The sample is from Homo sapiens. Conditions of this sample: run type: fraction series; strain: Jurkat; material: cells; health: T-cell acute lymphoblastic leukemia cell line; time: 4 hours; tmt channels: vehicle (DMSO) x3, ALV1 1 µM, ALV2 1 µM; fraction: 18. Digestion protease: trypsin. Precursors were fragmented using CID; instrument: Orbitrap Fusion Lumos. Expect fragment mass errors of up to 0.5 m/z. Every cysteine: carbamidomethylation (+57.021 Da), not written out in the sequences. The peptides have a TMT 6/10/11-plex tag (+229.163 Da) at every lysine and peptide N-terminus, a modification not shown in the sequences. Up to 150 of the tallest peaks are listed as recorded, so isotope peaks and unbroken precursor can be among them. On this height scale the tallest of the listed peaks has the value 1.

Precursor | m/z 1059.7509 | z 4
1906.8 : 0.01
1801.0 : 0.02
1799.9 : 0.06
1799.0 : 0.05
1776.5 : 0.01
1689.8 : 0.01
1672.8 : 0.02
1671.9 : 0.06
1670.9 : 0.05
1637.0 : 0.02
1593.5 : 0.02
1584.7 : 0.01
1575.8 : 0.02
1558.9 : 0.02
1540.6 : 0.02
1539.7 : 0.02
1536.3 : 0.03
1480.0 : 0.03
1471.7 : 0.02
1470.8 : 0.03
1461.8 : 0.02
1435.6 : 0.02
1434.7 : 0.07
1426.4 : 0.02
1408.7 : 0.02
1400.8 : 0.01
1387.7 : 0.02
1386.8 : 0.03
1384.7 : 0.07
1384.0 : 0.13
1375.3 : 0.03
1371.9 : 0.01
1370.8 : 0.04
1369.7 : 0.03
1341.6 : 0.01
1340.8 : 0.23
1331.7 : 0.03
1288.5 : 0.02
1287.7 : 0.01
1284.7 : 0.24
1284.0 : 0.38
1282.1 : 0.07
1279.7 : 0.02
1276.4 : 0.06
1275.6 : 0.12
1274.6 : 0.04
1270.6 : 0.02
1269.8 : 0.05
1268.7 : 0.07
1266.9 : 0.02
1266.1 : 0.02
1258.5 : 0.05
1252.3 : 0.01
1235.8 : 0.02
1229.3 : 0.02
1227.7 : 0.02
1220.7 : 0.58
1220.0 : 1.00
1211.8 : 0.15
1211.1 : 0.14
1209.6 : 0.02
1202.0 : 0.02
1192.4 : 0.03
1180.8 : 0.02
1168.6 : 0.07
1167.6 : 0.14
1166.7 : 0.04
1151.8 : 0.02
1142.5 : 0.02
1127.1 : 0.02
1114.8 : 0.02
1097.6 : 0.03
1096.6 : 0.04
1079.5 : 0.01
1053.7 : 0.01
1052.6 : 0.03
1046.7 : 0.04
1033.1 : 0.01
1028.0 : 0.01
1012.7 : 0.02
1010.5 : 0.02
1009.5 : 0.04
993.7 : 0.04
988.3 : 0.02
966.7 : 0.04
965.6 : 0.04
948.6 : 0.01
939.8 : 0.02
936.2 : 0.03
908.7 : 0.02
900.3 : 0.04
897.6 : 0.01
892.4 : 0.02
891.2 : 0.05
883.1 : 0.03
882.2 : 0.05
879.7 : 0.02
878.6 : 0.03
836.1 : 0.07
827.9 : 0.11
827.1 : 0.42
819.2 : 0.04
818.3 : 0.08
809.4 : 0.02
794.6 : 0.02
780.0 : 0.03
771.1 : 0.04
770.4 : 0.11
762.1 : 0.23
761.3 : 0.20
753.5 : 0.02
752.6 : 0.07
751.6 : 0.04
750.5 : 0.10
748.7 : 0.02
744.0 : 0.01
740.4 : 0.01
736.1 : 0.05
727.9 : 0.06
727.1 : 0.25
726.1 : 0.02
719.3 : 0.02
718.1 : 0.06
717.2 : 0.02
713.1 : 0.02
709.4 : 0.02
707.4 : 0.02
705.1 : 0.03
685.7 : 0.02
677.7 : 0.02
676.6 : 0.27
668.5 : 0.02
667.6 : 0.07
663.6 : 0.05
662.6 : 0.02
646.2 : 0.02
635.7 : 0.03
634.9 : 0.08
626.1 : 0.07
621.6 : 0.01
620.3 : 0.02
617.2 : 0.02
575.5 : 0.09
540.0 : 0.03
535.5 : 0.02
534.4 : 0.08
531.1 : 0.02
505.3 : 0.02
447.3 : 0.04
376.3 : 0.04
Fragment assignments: 376.3 y1, 447.3 y2, 534.4 y3, 663.6 y4, 750.5 y5, 878.6 y6, 965.6 y7, 1052.6 y8, 1166.7 y9, 1279.7 y10, 1220.0 y21++, 1384.0 y24++, 620.3 b3, 707.4 b4, 794.6 b5, 1009.5 b7, 1096.6 b8, 1167.6 b9, 1268.7 b10, 634.9 b10++, 1369.7 b11, 1470.8 b12, 1799.0 b15, 1539.7 b13-H2O, 1284.0 y22++ or b22++, 535.5 y3 isotope, 751.6 y5 isotope, 879.7 y6 isotope, 1010.5 b7 isotope, 1053.7 y8 isotope, 1097.6 b8 isotope, 1168.6 b9 isotope, 1269.8 b10 isotope, 1471.7 b12 isotope, 1540.6 b13-H2O isotope, 1799.9 b15 isotope
Proposed peptides:
1. TCESSNTSATTTSIQPNLENSNSSSELNSSQSESAK [99%]
Modified residues: only the fixed ones | Protein: Nucleosome-remodeling factor subunit BPTF (BPTF, Q12830) | Residues: 690-725 | Protein's organism: Homo sapiens